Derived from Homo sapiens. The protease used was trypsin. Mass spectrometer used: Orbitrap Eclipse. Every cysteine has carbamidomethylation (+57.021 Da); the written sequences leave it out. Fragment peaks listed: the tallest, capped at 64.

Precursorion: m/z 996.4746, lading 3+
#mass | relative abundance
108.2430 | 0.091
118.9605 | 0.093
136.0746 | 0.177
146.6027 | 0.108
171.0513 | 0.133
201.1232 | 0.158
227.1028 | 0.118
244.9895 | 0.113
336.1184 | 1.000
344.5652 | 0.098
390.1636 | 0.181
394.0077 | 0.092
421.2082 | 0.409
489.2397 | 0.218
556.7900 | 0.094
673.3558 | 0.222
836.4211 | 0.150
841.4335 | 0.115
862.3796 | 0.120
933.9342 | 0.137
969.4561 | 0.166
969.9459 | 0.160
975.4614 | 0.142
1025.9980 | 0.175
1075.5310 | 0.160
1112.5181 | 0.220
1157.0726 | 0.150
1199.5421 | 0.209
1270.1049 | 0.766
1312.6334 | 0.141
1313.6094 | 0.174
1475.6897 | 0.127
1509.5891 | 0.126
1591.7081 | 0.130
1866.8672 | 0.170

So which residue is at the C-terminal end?
Arginine (R)

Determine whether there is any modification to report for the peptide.
No, none.

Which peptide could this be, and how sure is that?
YGDIPEYVLAYIDYLSHLNEDNNTR - 0.99

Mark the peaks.
* 336.1184 = b(3)+
* 1270.1049 = y(21)++
* 673.3558 = int(PEYVLA)
* 1112.5181 = y(9)+
* 489.2397 = int(PEYV)
* 1199.5421 = y(10)+
* 136.0746 = Imm-Y
* 1025.9980 = y(17)++
* 1866.8672 = y(15)+
* 969.4561 = y(16)++
* 1075.5310 = y(18)++
* 201.1232 = int(LS)
* 1157.0726 = y(19)++
* 975.4614 = y(8)+
* 1312.6334 = y(11)+
* 933.9342 = y(15)++
* 1475.6897 = y(12)+
* 862.3796 = y(7)+
* 227.1028 = int(PE)

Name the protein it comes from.
Cleavage stimulation factor subunit 3 (CSTF3, Q12996), residues 440 to 464.

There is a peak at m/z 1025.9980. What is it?
mz=1025.9980; ion=y(17)++; description=the last 17 residues (LAYIDYLSHLNEDNNTR), charge 2+